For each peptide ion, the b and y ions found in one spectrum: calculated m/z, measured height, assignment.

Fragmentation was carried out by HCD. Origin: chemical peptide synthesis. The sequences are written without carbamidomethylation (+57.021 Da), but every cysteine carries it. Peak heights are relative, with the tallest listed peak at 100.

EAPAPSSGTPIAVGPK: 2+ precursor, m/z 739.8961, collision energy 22
201.087 2 b2
244.166 1 y2
298.140 3 b3
301.187 3 y3
369.177 12 b4
400.255 1 y4
466.230 1 b5
471.293 1 y5
553.262 1 b6
555.811 83 y12^2
591.330 2 y13^2
639.856 100 y14^2
675.375 3 y15^2
681.429 6 y7
782.477 2 y8
798.363 1 b9
839.499 7 y9
926.531 6 y10
1013.563 3 y11
1110.615 43 y12
1178.605 1 b13
1181.652 3 y13
1278.705 1 y14

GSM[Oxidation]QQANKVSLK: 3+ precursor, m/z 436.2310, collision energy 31
145.061 48 b2
147.113 100 y1
260.197 24 y2
287.700 10 y5^2
292.096 11 b3
344.721 14 y6^2
347.229 58 y3
444.269 21 y8^2
446.297 52 y4
508.298 47 y9^2
574.392 19 y5
581.816 82 y10^2
688.435 12 y6
759.472 26 y7
861.388 10 b8
887.531 17 y8

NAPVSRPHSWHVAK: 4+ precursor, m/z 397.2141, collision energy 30
147.113 57 y1
159.113 2 y3^2
186.087 31 b2
218.150 59 y2
227.642 8 y4^2
283.140 3 b3
317.218 24 y3
364.198 10 y6^2
402.216 43 y10^3
435.239 67 y11^3
454.277 21 y4
467.590 69 y12^3
481.254 12 y8^2
559.304 3 y9^2
602.820 100 y10^2
640.357 7 y5
652.355 75 y11^2
727.389 16 y6
961.500 8 y8